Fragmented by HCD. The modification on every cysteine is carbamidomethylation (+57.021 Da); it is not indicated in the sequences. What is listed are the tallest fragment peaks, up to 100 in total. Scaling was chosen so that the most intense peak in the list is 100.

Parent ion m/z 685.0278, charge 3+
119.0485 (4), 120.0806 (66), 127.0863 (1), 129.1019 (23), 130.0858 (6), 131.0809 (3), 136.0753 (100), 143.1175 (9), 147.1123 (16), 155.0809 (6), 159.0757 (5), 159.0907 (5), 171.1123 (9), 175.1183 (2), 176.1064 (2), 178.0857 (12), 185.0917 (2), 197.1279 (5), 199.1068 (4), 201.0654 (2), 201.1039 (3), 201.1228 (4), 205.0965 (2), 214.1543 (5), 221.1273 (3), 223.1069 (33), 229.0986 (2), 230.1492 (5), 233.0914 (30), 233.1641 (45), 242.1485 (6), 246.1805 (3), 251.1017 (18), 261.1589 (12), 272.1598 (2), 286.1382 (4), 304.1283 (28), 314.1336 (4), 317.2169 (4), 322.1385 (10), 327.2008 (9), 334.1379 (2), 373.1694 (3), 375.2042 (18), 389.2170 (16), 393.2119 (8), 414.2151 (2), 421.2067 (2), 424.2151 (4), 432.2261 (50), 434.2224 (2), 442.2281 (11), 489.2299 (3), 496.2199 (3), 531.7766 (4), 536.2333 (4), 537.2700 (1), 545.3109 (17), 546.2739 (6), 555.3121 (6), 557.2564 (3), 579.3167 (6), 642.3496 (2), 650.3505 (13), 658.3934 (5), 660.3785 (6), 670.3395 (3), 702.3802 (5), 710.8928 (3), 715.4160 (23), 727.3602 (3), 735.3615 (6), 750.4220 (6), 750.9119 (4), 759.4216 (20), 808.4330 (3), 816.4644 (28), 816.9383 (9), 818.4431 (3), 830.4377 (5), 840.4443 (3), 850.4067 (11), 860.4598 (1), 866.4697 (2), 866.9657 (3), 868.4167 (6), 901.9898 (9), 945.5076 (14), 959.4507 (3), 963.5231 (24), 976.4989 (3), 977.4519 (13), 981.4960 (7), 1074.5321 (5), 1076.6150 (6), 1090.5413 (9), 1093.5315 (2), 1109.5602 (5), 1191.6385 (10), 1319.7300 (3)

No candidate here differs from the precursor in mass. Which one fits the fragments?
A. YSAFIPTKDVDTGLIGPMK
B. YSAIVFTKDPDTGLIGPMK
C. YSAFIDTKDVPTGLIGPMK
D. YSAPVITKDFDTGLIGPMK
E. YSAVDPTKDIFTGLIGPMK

E. Matched b and y fragment ions: 12 for A, 12 for B, 12 for C, 12 for D and 25 for E.

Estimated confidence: 0.99
Annotation: 120.0806 Imm-F, 127.0863 internal-GP-28, 129.1019 y1-18, 130.0858 y1-17, 131.0809 internal-SA-28, 136.0753 Imm-Y, 143.1175 internal-AV-28, 147.1123 y1, 155.0809 internal-GP, 159.0757 internal-SA, 171.1123 internal-AV, 199.1068 internal-PT, 201.1039 internal-PM-28, 223.1069 a2, 229.0986 internal-PM, 230.1492 internal-TK, 233.0914 b2-18, 233.1641 internal-IF-28, 251.1017 b2, 261.1589 internal-IF, 272.1598 internal-TGL, 286.1382 internal-AVD, 304.1283 b3-18, 314.1336 internal-DPT, 322.1385 b3, 327.2008 internal-PTK, 373.1694 internal-SAVD, 375.2042 y3, 393.2119 a4, 414.2151 y4-18, 421.2067 b4, 432.2261 y4, 442.2281 internal-DPTK, 489.2299 b9^2, 536.2333 b5, 545.3109 y5, 555.3121 internal-PTKDI, 658.3934 y6, 660.3785 y12^2, 702.3802 y13-17^2, 710.8928 y13^2, 715.4160 y7, 750.4220 y14-18^2, 750.9119 y14-17^2, 759.4216 y14^2, 816.4644 y8, 816.9383 y15^2, 866.4697 y16^2, 901.9898 y17^2, 945.5076 y18^2, 959.4507 b9-18, 963.5231 y9, 977.4519 b9, 1076.6150 y10, 1090.5413 b10, 1191.6385 y11, 1319.7300 y12